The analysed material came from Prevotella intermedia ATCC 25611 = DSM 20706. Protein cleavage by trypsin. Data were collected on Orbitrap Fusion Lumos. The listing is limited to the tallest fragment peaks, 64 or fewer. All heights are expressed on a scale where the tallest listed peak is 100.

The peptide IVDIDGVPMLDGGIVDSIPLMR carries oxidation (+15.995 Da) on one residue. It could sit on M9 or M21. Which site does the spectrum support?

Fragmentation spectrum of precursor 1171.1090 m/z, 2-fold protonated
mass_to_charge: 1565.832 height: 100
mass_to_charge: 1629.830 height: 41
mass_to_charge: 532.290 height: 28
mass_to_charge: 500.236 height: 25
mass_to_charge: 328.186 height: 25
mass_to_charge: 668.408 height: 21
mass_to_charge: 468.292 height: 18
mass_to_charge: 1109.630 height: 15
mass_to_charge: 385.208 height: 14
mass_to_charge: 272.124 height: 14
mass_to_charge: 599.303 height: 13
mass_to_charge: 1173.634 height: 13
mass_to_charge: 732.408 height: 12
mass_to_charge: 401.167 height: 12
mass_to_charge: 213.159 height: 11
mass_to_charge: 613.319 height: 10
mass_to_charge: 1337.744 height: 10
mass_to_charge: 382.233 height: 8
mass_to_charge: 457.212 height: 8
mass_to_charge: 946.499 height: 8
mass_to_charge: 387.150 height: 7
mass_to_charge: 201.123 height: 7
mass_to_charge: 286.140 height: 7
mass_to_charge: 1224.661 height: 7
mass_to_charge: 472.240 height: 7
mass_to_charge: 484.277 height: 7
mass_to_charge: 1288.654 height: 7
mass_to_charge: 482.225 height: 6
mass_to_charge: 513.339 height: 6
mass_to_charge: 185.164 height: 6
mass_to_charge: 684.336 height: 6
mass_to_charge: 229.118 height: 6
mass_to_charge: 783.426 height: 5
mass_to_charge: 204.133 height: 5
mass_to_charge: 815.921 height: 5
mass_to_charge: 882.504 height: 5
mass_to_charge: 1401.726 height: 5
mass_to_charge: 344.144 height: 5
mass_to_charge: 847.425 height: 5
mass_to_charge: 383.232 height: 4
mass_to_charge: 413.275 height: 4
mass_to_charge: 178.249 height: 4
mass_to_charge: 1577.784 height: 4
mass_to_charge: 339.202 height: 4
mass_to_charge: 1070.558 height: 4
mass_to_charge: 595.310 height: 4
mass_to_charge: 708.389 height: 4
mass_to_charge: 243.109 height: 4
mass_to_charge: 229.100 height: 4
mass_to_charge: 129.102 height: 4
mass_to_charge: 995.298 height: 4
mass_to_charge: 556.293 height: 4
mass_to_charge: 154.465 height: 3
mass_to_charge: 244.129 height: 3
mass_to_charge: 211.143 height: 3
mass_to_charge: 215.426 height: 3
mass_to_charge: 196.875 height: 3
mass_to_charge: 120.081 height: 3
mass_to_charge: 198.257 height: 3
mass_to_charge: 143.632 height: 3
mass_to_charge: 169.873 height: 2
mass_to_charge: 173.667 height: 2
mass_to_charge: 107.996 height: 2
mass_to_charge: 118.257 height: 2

IVDIDGVPMLDGGIVDSIPLM[Oxidation]R, with M21 as the site. Ion evidence (y4 at 532.290, y6 at 732.408 and y11 at 1173.634) fits M21, not M9.

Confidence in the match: 99%
Ion assignments:
185.164 a2
213.159 b2
272.124 int. DGV
286.140 int. IDG
328.186 b3
344.144 int. DID
385.208 int. IDGV
401.167 int. DIDG
457.212 int. PMLD
468.292 y4-CH4SO
532.290 y4
556.293 b5
595.310 b6-H2O
613.319 b6
668.408 y6-CH4SO
732.408 y6
847.425 y7
882.504 y8-CH4SO
946.499 y8
1109.630 y11-CH4SO
1173.634 y11
1224.661 y12-CH4SO
1288.654 y12
1337.744 y13-CH4SO
1401.726 y13
1565.832 y15-CH4SO
1629.830 y15